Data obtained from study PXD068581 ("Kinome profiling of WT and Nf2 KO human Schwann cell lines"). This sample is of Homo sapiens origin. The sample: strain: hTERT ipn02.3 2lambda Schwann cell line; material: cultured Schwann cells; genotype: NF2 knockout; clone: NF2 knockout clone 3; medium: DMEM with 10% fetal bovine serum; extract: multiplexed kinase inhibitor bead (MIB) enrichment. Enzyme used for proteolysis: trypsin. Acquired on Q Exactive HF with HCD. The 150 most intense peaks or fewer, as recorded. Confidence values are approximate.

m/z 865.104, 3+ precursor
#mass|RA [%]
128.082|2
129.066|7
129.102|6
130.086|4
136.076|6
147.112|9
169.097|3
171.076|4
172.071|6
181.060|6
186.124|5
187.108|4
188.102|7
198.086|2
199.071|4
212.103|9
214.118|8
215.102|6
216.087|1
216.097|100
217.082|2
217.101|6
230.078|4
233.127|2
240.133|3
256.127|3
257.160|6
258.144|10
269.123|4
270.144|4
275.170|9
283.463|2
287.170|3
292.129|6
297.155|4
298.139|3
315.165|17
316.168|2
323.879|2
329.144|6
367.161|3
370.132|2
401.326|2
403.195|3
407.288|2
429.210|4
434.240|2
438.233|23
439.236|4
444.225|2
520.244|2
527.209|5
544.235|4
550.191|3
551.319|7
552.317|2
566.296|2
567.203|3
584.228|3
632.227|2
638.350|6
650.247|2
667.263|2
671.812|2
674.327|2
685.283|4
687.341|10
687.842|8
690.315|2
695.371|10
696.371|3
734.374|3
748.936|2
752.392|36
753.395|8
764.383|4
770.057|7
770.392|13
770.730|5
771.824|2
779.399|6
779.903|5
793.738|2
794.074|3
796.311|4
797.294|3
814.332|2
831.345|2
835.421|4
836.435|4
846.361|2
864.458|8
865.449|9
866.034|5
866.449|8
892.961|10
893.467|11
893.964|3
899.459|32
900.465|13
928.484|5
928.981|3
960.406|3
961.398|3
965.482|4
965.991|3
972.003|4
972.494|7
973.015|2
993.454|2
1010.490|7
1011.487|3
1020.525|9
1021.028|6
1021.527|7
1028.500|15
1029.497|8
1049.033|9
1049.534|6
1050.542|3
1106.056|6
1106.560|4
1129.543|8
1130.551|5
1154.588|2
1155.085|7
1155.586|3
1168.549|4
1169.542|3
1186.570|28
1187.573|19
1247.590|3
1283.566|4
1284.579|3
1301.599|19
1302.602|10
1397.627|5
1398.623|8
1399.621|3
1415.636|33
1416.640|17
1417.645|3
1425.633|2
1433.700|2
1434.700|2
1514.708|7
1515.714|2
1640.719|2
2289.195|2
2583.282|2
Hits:
1) DVAPNGPSAGGLAIPQSSSSSSRPPTR (90%)
PTMs: none; Monoisotopic mass: 2592.2892 Da; Protein: Serine/threonine-protein kinase PAK 4 (PAK4, O96013); Location: 226-252; Organism: Homo sapiens; Precursor neutral mass: 2592.290 Da
Fragment annotation:
187.108 a2
215.102 b2
258.144 a3
687.341 y13++
687.842 y13++ M+1
770.057 y24+++
770.392 y15-H2O++
779.399 y15++
779.903 y15++ M+1
793.738 y25+++
794.074 y25+++ M+1
892.961 y18++
893.467 y18++ M+1
893.964 y18++ M+2
928.484 y19++
928.981 y19++ M+1
972.003 y20++
1020.525 y21++
1021.028 y21++ M+1
1021.527 y21++ M+2
1049.033 y22++
1049.534 y22++ M+1
1106.056 y23++
1106.560 y23++ M+1
1154.588 y24++